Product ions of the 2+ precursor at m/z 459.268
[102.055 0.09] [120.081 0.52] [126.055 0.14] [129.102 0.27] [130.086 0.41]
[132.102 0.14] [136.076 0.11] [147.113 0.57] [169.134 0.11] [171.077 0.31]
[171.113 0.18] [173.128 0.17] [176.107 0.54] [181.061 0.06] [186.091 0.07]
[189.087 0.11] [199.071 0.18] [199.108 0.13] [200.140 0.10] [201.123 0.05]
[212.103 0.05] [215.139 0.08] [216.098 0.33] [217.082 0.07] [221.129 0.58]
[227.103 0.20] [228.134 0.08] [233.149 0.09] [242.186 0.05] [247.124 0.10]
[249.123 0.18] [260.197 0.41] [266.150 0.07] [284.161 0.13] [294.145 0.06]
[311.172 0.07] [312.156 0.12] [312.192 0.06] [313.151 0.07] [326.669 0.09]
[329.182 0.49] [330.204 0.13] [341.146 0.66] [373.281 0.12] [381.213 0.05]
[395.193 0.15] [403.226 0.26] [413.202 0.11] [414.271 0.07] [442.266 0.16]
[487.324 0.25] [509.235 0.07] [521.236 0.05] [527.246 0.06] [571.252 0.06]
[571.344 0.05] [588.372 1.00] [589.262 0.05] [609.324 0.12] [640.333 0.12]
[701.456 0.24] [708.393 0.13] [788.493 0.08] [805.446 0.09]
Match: ESITNIIK
P(correct): 99%
Modified residues: none | Theoretical neutral mass: 916.5229 Da | Share of listed intensity explained: 43% | Backbone bonds with an ion: 7 of 7 | Precursor neutral mass: 916.521 Da
Fragment annotation: {"y5": 588.372, "y1": 147.113, "int. ITN": 329.182, "y2": 260.197, "y1-NH3": 130.086, "y1-H2O": 129.102, "y4": 487.324, "y6": 701.456, "b2-H2O": 199.071, "int. ITNI": 442.266, "y3": 373.281, "b6-H2O": 640.333, "b3-H2O": 312.156, "b4-H2O": 413.202, "a2": 189.087, "a1": 102.055, "y7": 788.493, "b2": 217.082, "int. ITN-H2O": 311.172, "b5-H2O": 527.246, "y2-H2O": 242.186, "y5-NH3": 571.344}

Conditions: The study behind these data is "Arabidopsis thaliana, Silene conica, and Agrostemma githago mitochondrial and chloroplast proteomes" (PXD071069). The study asks how loss of mitochondrial tRNA and ribosomal protein genes has reshaped the mitochondrial translation machinery, by comparing proteomes of purified mitochondria, purified chloroplasts and total leaf tissue across flowering plants with different mitochondrial gene content. Two biological replicates were taken per species and sample type. This subset holds the Arabidopsis thaliana purified chloroplast replicates. Sample details: organism: Arabidopsis thaliana; strain: Col-0; material: purified chloroplasts from rosette leaves; time: about 9 weeks after sowing; medium: potting mix, short day (10 h light); extract: PreOmics iST lysis, S-trap tryptic digest. The peptides come from proteins digested with trypsin. The peptide ions were fragmented by HCD; the mass spectrometer was Q Exactive HF.